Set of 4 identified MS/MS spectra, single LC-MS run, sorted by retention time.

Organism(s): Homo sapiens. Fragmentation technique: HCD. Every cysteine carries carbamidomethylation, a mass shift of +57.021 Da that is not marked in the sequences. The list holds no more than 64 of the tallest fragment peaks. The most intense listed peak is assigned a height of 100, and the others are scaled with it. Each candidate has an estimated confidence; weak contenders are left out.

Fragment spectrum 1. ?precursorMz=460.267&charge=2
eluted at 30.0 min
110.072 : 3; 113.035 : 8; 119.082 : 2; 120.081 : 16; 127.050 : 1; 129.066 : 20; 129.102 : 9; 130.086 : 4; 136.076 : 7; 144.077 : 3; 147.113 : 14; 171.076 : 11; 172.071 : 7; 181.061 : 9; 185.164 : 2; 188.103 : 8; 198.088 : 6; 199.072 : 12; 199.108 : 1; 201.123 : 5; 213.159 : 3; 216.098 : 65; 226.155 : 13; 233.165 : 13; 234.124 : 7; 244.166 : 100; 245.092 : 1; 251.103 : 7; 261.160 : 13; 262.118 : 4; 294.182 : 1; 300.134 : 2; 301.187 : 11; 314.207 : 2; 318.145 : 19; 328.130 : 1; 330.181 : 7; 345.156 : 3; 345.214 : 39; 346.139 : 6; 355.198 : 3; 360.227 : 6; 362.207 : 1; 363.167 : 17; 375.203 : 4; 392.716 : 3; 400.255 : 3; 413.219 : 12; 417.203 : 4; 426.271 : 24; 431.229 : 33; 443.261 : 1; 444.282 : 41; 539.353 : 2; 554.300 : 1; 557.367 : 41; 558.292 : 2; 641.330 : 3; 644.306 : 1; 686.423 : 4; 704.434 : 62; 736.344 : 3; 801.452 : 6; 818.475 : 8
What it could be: {"TNFIVTPK": "confident"}
Molecular formula: C43H70N10O12 | Theoretical neutral mass: 918.5175 Da
Peak annotations:
- 120.08: immonium F
- 129.10: y(1)-H2O
- 130.09: y(1)-NH3
- 147.11: y(1)
- 185.16: int IV-CO
- 188.10: a(2)
- 198.09: b(2)-H2O
- 199.07: b(2)-NH3
- 199.11: int TP
- 201.12: int VT
- 213.16: int IV
- 216.10: b(2)
- 226.16: y(2)-H2O
- 233.17: int FI-CO
- 234.12: int NF-CO
- 244.17: y(2)
- 261.16: int FI
- 262.12: int NF
- 314.21: int IVT
- 345.16: b(3)-H2O
- 345.21: y(3)
- 346.14: b(3)-NH3
- 360.23: int FIV
- 363.17: b(3)
- 375.20: int NFI
- 426.27: y(4)-H2O
- 444.28: y(4)
- 539.35: y(5)-H2O
- 557.37: y(5)
- 558.29: b(5)-NH3
- 686.42: y(6)-H2O
- 704.43: y(6)
- 801.45: y(7)-NH3
- 818.48: y(7)

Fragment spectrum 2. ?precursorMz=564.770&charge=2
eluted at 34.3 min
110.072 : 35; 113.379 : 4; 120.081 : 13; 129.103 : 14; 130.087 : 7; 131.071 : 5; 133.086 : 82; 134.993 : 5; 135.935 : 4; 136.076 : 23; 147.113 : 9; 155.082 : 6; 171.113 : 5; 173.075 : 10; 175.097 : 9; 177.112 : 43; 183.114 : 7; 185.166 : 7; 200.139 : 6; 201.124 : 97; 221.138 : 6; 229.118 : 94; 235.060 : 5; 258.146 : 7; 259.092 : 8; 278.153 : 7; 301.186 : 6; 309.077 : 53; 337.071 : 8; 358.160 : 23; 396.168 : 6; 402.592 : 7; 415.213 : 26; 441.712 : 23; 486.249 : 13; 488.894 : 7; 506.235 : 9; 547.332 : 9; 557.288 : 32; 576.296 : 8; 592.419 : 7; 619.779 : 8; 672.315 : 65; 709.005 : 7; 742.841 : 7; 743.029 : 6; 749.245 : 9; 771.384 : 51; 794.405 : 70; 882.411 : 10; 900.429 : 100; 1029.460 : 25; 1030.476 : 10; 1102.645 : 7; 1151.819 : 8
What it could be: {"VEEVN[+0.9840]AAHMK": "confident"}
Molecular formula: C47H77N13O17S | Theoretical neutral mass: 1127.5281 Da
Peak annotations:
- 110.07: immonium H
- 129.10: y(1)-H2O
- 130.09: y(1)-NH3
- 147.11: y(1)
- 201.12: a(2)
- 229.12: b(2)
- 259.09: int EE
- 278.15: y(2)
- 358.16: b(3)
- 415.21: y(3)
- 441.71: y(8)-H2O 2+
- 486.25: y(4)
- 506.24: y(9)-H2O 2+
- 557.29: y(5)
- 672.32: y(6)
- 771.38: y(7)
- 882.41: y(8)-H2O
- 900.43: y(8)
- 1029.46: y(9)

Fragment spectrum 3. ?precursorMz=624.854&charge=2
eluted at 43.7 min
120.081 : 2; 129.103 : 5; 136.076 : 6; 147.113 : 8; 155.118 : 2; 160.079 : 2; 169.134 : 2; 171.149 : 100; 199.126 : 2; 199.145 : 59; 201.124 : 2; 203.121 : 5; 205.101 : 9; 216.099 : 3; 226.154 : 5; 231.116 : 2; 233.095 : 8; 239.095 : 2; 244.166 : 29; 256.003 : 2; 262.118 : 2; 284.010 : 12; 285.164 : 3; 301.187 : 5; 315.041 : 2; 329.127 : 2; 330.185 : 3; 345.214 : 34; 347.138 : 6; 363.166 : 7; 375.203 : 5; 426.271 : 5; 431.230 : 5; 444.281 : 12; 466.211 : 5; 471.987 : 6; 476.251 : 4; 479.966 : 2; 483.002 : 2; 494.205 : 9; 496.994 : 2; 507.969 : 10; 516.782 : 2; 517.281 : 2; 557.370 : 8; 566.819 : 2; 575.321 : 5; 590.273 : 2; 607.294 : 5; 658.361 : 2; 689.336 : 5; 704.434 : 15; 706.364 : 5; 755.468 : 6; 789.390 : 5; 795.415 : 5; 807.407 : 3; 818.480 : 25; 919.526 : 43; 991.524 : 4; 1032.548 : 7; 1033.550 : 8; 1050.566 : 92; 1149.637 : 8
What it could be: {"VVMTNFIVTPK": "confident"}
Molecular formula: C58H97N13O15S | Theoretical neutral mass: 1247.6948 Da
Peak annotations:
- 120.08: immonium F
- 129.10: y(1)-H2O
- 147.11: y(1)
- 171.15: a(2)
- 199.15: b(2)
- 201.12: int VT
- 203.12: int VM-CO
- 205.10: int MT-CO
- 216.10: int TN
- 226.15: y(2)-H2O
- 231.12: int VM
- 233.10: int MT
- 244.17: y(2)
- 262.12: int NF
- 329.13: int MTN-H2O
- 330.19: b(3)
- 345.21: y(3)
- 347.14: int MTN
- 363.17: int TNF
- 375.20: int NFI
- 426.27: y(4)-H2O
- 431.23: b(4)
- 444.28: y(4)
- 476.25: int TNFI
- 494.21: int MTNF
- 516.78: y(9)-H2O 2+
- 517.28: y(9)-H2O 2+ isotope
- 557.37: y(5)
- 575.32: y(10) 2+
- 704.43: y(6)
- 818.48: y(7)
- 919.53: y(8)
- 1032.55: y(9)-H2O
- 1033.55: y(9)-H2O isotope
- 1050.57: y(9)
- 1149.64: y(10)

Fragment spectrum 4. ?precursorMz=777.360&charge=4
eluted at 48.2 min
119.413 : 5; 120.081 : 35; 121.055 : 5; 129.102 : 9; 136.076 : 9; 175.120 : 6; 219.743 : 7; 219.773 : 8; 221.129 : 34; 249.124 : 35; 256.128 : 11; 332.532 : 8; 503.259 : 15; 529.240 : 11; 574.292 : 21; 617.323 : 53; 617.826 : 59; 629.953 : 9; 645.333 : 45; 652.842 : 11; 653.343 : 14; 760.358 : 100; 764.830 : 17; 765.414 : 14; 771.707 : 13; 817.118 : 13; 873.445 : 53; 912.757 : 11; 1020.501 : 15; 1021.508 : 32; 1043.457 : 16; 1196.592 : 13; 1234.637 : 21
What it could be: {"PASPAEEDKMPPYDEQTQAFIDAAQEAR as its M+1 isotope": "fairly confident"}
Molecular formula: C133H201N35O49S | Theoretical neutral mass: 3104.4033 Da
Peak annotations:
- 120.08: immonium F
- 136.08: immonium Y
- 175.12: y(1)
- 256.13: b(3)
- 503.26: y(4)
- 574.29: y(5)
- 645.33: y(6)
- 760.36: y(7)
- 764.83: b(14) 2+
- 873.45: y(8)
- 1020.50: y(9)
- 1021.51: y(9) isotope
- 1043.46: b(19) 2+